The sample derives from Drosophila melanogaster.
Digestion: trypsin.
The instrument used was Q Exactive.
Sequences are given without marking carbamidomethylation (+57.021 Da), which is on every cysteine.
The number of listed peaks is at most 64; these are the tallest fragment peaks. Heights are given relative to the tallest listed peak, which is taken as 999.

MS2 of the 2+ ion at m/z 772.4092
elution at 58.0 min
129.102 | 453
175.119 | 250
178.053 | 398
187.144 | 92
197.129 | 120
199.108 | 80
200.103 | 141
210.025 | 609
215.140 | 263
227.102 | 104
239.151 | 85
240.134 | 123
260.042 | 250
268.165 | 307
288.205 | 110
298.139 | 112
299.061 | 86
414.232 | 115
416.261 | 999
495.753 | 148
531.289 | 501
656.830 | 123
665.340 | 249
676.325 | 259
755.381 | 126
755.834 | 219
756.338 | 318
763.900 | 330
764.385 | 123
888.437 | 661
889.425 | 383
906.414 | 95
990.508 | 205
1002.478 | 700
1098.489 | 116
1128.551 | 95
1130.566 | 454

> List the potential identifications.
LTAQKNDLEN[Deamidated]QLR
ID confidence: 99%

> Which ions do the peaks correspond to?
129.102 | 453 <none>
175.119 | 250 <y1>
178.053 | 398 <none>
187.144 | 92 <a2>
197.129 | 120 <b2-18>
199.108 | 80 <none>
200.103 | 141 <internal-AQ>
210.025 | 609 <none>
215.140 | 263 <b2>
227.102 | 104 <none>
239.151 | 85 <none>
240.134 | 123 <none>
260.042 | 250 <none>
268.165 | 307 <b3-18>
288.205 | 110 <y2>
298.139 | 112 <none>
299.061 | 86 <none>
414.232 | 115 <b4>
416.261 | 999 <y3>
495.753 | 148 <none>
531.289 | 501 <y4>
656.830 | 123 <y11-17^2>
665.340 | 249 <y11^2>
676.325 | 259 <none>
755.381 | 126 <none>
755.834 | 219 <none>
756.338 | 318 <none>
763.900 | 330 <prec-17^2>
764.385 | 123 <none>
888.437 | 661 <y7>
889.425 | 383 <none>
906.414 | 95 <none>
990.508 | 205 <none>
1002.478 | 700 <y8>
1098.489 | 116 <none>
1128.551 | 95 <b10>
1130.566 | 454 <y9>

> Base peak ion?
The annotation at m/z 416.261 is y3, which stands for the last 3 residues (QLR), charge 1+.

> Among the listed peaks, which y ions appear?
y1, y2, y3, y4, y7, y8, y9 and y11.